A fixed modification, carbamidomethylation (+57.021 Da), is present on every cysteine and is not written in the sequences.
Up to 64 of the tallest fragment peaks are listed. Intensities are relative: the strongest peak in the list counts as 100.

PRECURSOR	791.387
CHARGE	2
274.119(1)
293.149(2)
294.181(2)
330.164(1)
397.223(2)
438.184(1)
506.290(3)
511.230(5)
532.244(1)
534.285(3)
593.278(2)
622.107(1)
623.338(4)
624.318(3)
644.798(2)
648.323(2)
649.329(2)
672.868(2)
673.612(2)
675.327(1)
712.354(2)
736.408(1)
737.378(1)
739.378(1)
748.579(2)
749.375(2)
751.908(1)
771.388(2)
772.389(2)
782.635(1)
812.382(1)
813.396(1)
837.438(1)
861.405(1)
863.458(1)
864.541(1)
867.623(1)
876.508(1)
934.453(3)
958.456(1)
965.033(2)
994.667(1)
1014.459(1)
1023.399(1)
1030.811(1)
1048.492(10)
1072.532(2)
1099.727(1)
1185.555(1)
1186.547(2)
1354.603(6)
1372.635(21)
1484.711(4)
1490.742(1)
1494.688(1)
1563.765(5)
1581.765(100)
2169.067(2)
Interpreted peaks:
294.181,y2
397.223,b3
506.290,a4
511.230,y4
534.285,b4
593.278,y9++
624.318,y5
644.798,b10++
648.323,b5
771.388,y6
934.453,y7
958.456,b7
1048.492,y8
1185.555,y9
1354.603,y10-NH3
1484.711,y11
1581.765,parent
Possible peptides: {"PLWHNYFLCGFK": 0.99}
Elemental formula: C78H104N18O16S
Calculated monoisotopic mass: 1580.7598 Da
Explained intensity: 64%
Backbone bonds with an ion: 8 of 11
Protein: N-acetylgalactosamine kinase (Galk2, Q68FH4)
Position in protein: 105-116

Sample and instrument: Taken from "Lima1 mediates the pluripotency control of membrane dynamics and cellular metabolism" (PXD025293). Sample source (organism): Mus musculus. Experimental condition: treatment: proximity-dependent biotinylation of Lima1 interactors; extract: anti-biotin antibody enrichment of biotinylated peptides. The peptides result from digestion with trypsin. The instrument in this experiment was timsTOF Pro. Fragment peaks have been charge-reduced to 1+ wherever their charge could be determined.